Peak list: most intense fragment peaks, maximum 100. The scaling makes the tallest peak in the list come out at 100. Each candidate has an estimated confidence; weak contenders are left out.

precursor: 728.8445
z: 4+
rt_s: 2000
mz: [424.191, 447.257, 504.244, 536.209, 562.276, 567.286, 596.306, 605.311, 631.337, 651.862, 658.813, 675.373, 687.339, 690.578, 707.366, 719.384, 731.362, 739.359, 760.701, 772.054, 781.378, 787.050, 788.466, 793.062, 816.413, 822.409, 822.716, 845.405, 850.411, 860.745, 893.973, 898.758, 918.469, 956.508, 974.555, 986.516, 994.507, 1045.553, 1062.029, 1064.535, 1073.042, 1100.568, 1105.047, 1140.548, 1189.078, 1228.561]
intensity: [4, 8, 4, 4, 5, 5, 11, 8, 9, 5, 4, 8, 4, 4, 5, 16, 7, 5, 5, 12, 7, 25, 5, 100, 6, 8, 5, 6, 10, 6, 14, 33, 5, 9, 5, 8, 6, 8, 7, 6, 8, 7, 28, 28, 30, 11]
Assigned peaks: y5 (447.257); y6 (562.276); y7 (675.373); y8 (788.466); y10 (1045.553); y20^2 (1105.047); y21^2 (1140.548); y21^3 (760.701); y22^2 (1189.078); y22^3 (793.062); y25^3 (898.758); b5 (536.209); b22^3 (822.716); y13-NH3^2 (707.366); y20-CH4SO^2 (1073.042)
ID: AFDDSPASSAEM(+15.99)EKEKQEQLLDGVSGK [high, 90%]
PTMs: oxidation on M12 | Elemental formula: C121H194N32O49S | Precursor mass error: +3.3 ppm | Explained intensity: 54% | Bond coverage: 9 of 26 | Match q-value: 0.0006 | Protein match: Serine protease SPPA, chloroplastic (SPPA, Q9C9C0) | Residues: 60-86 | Taxon: Arabidopsis thaliana | Neutral mass: 2911.349 Da | Order taken from the database: A1-F2, D3-S5, S8-Q17, E18-Q19, G23-K27

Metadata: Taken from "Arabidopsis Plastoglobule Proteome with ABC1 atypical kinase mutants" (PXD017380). The sample material stems from Arabidopsis thaliana. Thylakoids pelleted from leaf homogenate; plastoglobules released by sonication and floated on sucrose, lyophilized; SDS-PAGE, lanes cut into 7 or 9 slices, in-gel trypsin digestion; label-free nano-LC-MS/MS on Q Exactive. Experimental condition: strain: Col-0; time: 2.5 weeks growth; medium: soil, 16 hour photoperiod. Cleavage enzyme: trypsin. Measurements were performed with Q Exactive as the instrument.